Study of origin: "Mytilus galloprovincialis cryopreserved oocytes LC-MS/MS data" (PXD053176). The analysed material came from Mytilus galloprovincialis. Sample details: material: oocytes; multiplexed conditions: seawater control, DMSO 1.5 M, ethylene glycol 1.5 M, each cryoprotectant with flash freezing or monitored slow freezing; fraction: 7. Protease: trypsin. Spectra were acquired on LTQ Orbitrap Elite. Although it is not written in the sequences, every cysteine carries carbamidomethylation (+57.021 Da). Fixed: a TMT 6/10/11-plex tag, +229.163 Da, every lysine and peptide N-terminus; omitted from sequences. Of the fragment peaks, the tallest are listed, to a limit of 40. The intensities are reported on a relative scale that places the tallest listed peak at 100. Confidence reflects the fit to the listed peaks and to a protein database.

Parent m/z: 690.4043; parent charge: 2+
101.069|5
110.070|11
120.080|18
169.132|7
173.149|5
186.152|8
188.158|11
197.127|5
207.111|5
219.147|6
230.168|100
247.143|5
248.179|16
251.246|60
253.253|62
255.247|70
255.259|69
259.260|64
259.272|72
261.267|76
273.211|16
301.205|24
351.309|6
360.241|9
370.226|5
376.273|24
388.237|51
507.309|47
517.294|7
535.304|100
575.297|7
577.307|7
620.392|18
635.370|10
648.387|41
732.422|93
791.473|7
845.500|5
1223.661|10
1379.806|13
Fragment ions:
y1: 376.273
y3: 635.370
y4: 732.422
y5: 845.500
b1: 301.205
b2: 388.237
b3: 535.304
b4: 648.387
b2-H2O: 370.226
b3-H2O: 517.294
a1: 273.211
a2: 360.241
a3: 507.309
a4: 620.392
p: 1379.806
imm(F): 120.080
tag ion: 230.168
Peptide call: ASFIPVCK (prob. 0.99)
Monoisotopic mass: 1378.8048 Da
Mass error: -7.8 ppm
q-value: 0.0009
Protein match: OCIA domain-containing protein (MGAL_10B036504, A0A8B6FMU0)
Organism: Mytilus galloprovincialis
Precursor neutral mass: 1378.794 Da
Residues whose order the peaks leave open: V6-C7